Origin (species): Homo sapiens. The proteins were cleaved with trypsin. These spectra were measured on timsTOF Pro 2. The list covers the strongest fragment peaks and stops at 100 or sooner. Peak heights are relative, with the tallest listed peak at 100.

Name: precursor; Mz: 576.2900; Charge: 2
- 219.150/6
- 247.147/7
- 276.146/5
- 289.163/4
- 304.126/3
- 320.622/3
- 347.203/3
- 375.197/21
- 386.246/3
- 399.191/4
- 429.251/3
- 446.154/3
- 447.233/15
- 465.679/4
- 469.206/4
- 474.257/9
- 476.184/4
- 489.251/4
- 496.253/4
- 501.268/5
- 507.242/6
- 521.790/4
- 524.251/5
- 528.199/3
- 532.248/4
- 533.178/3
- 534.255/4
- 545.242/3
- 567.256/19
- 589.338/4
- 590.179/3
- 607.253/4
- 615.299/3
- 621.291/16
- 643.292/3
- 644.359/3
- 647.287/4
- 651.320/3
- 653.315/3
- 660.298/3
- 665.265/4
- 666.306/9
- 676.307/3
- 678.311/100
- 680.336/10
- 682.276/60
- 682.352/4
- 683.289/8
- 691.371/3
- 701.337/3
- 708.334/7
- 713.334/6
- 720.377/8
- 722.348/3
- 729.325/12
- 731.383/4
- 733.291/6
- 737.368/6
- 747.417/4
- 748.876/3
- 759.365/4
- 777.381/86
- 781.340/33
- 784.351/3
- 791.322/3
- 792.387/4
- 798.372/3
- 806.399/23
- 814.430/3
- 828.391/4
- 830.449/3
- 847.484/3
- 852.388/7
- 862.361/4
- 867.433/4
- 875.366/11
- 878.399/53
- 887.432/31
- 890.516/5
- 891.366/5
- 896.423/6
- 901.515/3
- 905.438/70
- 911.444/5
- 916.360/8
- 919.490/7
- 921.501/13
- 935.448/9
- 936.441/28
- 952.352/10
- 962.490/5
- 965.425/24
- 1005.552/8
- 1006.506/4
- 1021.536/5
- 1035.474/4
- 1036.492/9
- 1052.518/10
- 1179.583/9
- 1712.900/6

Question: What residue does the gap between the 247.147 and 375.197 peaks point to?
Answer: The gap is 128.050, which matches glutamine (Q), residue mass 128.059.

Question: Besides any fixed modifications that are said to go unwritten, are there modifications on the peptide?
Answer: Modifications to report: none.

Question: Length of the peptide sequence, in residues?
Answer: The peptide is 11 residues long.

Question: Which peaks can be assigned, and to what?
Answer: 447.233 = y4, 534.255 = y5 +S, 621.291 = y6 +S, 678.311 = y7 +G, 777.381 = y8 +V, 905.438 = y9 +Q, 1052.518 = y10 +F, 247.147 = b2 +VF, 375.197 = b3 +Q, 660.298 = y7-H2O, 759.365 = y8-H2O, 887.432 = y9-H2O, 1035.474 = y10-NH3, 219.150 = a2, 347.203 = a3

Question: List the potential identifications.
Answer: VFQVGSSGSQR
Probability: 0.99

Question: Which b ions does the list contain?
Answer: b2 and b3.

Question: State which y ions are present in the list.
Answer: y4, y5, y6, y7, y8, y9 and y10.

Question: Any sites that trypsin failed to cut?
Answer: No missed cleavages.